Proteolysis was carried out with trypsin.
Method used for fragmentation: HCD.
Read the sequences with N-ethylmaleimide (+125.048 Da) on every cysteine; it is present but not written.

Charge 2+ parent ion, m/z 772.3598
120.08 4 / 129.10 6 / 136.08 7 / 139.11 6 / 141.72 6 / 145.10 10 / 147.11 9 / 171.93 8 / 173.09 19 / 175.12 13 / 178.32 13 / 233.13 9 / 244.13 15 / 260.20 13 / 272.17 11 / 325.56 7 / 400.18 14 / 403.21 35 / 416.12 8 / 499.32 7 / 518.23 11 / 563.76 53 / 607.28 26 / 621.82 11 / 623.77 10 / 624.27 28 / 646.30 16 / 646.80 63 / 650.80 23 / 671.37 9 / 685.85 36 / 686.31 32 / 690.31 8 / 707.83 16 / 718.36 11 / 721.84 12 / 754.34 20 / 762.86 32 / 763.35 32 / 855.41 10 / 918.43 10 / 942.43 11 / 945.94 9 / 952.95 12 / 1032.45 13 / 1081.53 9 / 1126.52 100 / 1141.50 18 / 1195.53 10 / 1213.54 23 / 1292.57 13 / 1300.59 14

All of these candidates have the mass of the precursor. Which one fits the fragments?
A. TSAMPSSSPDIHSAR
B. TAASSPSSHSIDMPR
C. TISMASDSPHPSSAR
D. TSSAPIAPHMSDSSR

It's B: TAASSPSSHSIDMPR.

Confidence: 99%
Fragment assignments:
- 145.10: a2
- 173.09: b2
- 175.12: y1
- 244.13: b3
- 272.17: y2
- 400.18: b5-H2O
- 403.21: y3
- 518.23: y4
- 563.76: y10 2+
- 607.28: y11 2+
- 650.80: y12 2+
- 686.31: y13 2+
- 718.36: y6
- 721.84: y14 2+
- 763.35: parent-H2O 2+
- 855.41: y7
- 942.43: y8
- 1126.52: y10
- 1141.50: b12
- 1195.53: y11-H2O
- 1213.54: y11
- 1300.59: y12